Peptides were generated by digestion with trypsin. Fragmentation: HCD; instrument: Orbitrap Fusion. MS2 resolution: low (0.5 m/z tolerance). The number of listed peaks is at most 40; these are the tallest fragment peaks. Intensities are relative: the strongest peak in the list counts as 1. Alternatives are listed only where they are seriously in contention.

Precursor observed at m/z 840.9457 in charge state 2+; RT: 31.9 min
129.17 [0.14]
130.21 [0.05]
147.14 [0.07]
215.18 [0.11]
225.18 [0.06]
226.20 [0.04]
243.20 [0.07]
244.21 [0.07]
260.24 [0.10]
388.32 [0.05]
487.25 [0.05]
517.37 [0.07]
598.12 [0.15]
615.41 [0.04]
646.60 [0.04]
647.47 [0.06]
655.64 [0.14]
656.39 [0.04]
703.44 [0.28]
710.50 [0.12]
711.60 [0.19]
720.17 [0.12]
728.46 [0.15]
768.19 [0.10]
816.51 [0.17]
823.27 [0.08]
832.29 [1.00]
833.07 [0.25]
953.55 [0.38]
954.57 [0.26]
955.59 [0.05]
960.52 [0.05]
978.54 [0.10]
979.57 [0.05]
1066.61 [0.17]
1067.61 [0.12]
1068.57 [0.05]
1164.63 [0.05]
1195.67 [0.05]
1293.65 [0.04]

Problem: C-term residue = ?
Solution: Lysine (K).

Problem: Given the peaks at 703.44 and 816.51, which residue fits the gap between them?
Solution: Difference 113.07, in line with leucine or isoleucine (L/I) (residue mass 113.08).

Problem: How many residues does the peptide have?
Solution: Length: 14 residues.

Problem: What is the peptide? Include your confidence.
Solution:
1. ELEDKIHLGEEQLK | 99%

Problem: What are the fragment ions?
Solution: y1 (147.14), y2 (260.24), y3 (388.32), y4 (517.37), y6 (703.44), y7 (816.51), y8 (953.55), y9 (1066.61), y10²⁺ (598.12), y11²⁺ (655.64), y12²⁺ (720.17), b4 (487.25), b5 (615.41), b6 (728.46), b8 (978.54), b10 (1164.63), b11 (1293.65), y1-H2O (129.17), b2-H2O (225.18), b6-H2O (710.50), b8-H2O (960.52), a2 (215.18), p-H2O²⁺ (832.29), y8 13C (954.57), b8 13C (979.57), y9 13C (1067.61)

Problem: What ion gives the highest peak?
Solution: Ion p-H2O²⁺ is the peak at m/z 832.29: the whole peptide after loss of water.

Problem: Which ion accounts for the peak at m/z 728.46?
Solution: m/z 728.46 is identified as b6, representing the first 6 residues (ELEDKI), charge 1+.